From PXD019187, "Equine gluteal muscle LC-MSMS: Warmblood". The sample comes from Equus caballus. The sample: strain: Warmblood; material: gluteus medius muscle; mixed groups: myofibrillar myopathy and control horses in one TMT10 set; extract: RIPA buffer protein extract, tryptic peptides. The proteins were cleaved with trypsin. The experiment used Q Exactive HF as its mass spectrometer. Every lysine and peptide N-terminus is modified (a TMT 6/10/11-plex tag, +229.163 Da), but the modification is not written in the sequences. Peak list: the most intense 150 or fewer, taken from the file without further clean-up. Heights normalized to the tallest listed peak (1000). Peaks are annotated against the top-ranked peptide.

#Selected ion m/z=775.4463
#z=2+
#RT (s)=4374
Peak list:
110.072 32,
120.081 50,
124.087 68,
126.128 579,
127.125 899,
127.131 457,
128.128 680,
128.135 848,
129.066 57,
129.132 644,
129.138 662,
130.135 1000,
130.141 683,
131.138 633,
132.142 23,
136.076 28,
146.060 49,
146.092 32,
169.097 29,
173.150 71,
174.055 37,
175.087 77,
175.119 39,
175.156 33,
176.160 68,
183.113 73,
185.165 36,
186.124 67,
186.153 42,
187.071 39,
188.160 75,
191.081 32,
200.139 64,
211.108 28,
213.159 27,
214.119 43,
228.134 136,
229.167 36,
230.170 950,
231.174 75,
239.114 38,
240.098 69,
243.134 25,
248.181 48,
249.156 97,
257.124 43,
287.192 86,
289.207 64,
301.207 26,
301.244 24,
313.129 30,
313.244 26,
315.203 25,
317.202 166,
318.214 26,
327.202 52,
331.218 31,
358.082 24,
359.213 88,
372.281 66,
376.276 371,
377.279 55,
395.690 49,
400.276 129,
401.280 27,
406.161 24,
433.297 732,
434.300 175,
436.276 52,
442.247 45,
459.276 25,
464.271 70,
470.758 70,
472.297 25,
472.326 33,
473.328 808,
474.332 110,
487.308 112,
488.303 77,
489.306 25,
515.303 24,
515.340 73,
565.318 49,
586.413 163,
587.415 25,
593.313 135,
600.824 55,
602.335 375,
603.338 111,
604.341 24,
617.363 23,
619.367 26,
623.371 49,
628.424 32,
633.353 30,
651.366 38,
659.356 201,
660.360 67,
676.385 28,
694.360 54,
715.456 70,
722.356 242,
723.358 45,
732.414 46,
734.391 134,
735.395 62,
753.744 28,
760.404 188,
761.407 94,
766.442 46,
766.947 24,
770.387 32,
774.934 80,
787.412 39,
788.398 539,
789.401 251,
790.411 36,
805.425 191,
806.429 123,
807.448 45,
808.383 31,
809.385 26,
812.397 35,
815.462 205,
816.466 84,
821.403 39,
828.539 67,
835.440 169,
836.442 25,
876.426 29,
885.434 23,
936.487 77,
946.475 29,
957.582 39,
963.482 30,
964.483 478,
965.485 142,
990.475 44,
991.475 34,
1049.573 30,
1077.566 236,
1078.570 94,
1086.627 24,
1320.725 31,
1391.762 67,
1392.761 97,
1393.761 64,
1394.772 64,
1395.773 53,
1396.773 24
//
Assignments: 376.276 y(1) +K, 473.328 y(2) +P, 586.413 y(3) +L, 715.456 y(4) +E, 828.539 y(5) +L, 957.582 y(6) +E, 1086.627 y(7) +E, 317.202 b(1) +S, 464.271 b(2) +F, 593.313 b(3) +E, 722.356 b(4) +E, 835.440 b(5) +L, 964.483 b(6) +E, 1077.566 b(7) +L, 946.475 b(6)-H2O, 289.207 a(1), 436.276 a(2), 565.318 a(3), 694.360 a(4), 807.448 a(5), 936.487 a(6), 1049.573 a(7), 766.442 parent-H2O++, 406.161 internal FEE, 120.081 imm(F), 230.170 tag ion, 126.128 reporter ion, 127.125 reporter ion, 127.131 reporter ion, 128.128 reporter ion, 128.135 reporter ion, 129.132 reporter ion, 129.138 reporter ion, 130.135 reporter ion, 130.141 reporter ion, 131.138 reporter ion, 132.142 reporter ion iso1, 231.174 tag ion iso1, 377.279 y(1) iso1, 474.332 y(2) iso1, 587.415 y(3) iso1, 723.358 b(4) iso1, 766.947 parent-H2O++ iso1, 836.442 b(5) iso1, 965.485 b(6) iso1, 1078.570 b(7) iso1
Rank 1: SFEELELPK [0.99]
Precursor mass error: -1.6 ppm; Intensity explained: 61%; Bond coverage: 8 of 8; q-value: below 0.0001; From protein: Phosphorylase b kinase regulatory subunit (PHKB, F7CHY6); Organism: Equus caballus; Observed mass: 1548.878 Da; Order not shown by the fragments: none